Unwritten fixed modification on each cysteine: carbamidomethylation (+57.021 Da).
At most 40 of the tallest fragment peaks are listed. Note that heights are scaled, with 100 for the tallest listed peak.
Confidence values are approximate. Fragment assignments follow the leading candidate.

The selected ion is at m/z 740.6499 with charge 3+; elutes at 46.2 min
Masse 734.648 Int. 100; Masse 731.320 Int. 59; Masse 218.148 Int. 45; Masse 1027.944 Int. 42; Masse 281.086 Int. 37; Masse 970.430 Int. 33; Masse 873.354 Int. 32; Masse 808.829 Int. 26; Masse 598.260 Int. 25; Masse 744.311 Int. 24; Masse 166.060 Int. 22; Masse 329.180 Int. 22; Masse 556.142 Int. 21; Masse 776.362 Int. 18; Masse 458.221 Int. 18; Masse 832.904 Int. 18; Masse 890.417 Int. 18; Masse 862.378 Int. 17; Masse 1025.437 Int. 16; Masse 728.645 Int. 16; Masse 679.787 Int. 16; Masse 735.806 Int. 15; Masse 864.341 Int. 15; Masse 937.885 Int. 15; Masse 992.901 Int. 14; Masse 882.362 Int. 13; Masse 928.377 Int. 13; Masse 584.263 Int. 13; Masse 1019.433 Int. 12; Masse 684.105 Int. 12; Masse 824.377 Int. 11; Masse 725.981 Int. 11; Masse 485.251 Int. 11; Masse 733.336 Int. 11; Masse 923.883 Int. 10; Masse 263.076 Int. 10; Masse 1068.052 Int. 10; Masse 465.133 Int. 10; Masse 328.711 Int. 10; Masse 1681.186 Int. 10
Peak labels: 218.148 y2 +AK, 733.336 y6, 862.378 y7 +E, 1025.437 y8 +Y, 776.362 y12++, 832.904 y13++ +L, 890.417 y14++ +D, 970.430 y15++ +C, 1027.944 y16++ +D, 166.060 b1 +[Formyl]-H, 281.086 b2 +D, 556.142 b4 +CD, 598.260 b9++, 679.787 b10++ +Y, 744.311 b11++ +E, 808.829 b12++ +E, 873.354 b13++ +E, 329.180 y3-H2O, 458.221 y4-NH3, 1019.433 y16-NH3++, 263.076 b2-H2O, 735.806 b11-NH3++, 864.341 b13-H2O++, 928.377 b14-H2O++, 992.901 b15-H2O++, 734.648 prec-H2O+++
Rank 1: [Formyl]-HDCDLLREQYEEEQEAK
Certainty: likely, 80%
Other contenders: none in contention

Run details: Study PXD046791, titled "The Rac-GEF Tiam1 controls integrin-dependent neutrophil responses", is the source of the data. The sample derives from Mus musculus. The study asks how the Rac-GEF Tiam1 controls neutrophil adhesion, migration and effector responses. Proteins binding nucleotide-free GST-Rac1-G15A were pulled down from fMLP-stimulated wild type and Tiam1 knockout mouse neutrophils and identified by mass spectrometry. Conditions of this sample: material: neutrophils; treatment: fMLP; bait GST-Rac1-G15A; extract: GST-Rac1-G15A pull-down, high-pH reversed-phase fractions. The protease here was trypsin. For these measurements the instrument was Orbitrap Fusion Lumos and fragmentation was done by HCD.